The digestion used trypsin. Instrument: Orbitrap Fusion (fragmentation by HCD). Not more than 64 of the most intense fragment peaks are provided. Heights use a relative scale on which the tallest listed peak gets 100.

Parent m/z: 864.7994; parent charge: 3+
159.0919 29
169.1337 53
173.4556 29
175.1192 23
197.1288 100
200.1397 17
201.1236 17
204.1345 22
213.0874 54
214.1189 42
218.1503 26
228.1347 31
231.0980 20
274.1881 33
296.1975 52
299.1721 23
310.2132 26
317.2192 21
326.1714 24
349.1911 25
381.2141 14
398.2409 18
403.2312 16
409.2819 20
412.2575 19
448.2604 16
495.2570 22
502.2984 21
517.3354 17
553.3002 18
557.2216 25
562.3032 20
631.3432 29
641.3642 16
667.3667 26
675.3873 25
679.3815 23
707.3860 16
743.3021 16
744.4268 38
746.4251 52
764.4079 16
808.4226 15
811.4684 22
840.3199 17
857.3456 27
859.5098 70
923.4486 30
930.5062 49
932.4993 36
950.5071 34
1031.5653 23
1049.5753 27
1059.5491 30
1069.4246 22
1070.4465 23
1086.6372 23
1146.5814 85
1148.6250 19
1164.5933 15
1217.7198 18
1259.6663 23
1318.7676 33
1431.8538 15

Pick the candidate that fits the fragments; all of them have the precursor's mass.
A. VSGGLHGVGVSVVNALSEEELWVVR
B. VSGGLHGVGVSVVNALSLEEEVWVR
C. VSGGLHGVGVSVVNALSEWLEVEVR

The answer is C, VSGGLHGVGVSVVNALSEWLEVEVR.

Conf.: confident
Fragment matches: imm(W) at 159.0919, y1 at 175.1192, GVG internal at 214.1189, GGL internal at 228.1347, y2 at 274.1881, NAL internal at 299.1721, VNAL internal at 398.2409, y3 at 403.2312, y4 at 502.2984, y5 at 631.3432, b15 2+ at 667.3667, b8 at 707.3860, y6 at 744.4268, b9 at 764.4079, y7 at 930.5062, b11-H2O at 932.4993, b11 at 950.5071, b12-H2O at 1031.5653, b12 at 1049.5753, y8 at 1059.5491, y9 at 1146.5814, y10 at 1259.6663
Probably co-isolated: VPVITGSITELVTVLGK (2+), giving b2 at 197.1288, y2 at 204.1345, b3 at 296.1975, y3 at 317.2192, b4 at 409.2819, y5 at 517.3354